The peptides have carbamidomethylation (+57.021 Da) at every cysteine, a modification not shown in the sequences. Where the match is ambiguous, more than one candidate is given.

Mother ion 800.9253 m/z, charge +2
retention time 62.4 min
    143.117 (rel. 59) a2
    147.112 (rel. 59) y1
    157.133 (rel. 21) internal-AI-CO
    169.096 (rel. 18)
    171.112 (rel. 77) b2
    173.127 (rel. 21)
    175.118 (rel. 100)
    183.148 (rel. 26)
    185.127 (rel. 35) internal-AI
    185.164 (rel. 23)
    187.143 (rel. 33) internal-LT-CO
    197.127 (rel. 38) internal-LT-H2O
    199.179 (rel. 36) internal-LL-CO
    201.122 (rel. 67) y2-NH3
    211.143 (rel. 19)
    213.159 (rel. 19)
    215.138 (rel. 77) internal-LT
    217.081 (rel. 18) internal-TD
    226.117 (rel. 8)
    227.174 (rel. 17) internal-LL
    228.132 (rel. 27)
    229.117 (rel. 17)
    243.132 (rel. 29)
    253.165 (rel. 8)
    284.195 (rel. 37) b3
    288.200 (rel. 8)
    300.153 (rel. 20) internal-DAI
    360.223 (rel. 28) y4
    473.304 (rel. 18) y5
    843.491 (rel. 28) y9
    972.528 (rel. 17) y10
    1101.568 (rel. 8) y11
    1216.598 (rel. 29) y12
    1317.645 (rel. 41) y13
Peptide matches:
#1 GLLTDEQ[+0.9840]ADAIIAAAK [high]
PTMs: deamidation on Q7
Chemical formula: C69H117N17O26
Monoisotopic mass: 1599.8356 Da
Bonds covered: 9 of 15
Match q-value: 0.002
Precursor neutral mass: 1599.836 Da

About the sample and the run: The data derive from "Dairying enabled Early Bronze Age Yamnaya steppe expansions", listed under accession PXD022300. Ancient dental calculus from individuals of the western Eurasian steppe, from the Eneolithic to the Late Bronze Age, was analysed by shotgun palaeoproteomics. The aim was to detect dietary milk proteins and their animal source, and to test whether dairying began at the start of the Early Bronze Age. Each run is one individual's calculus extract. Proteins were digested with trypsin. Spectra from Q Exactive HF.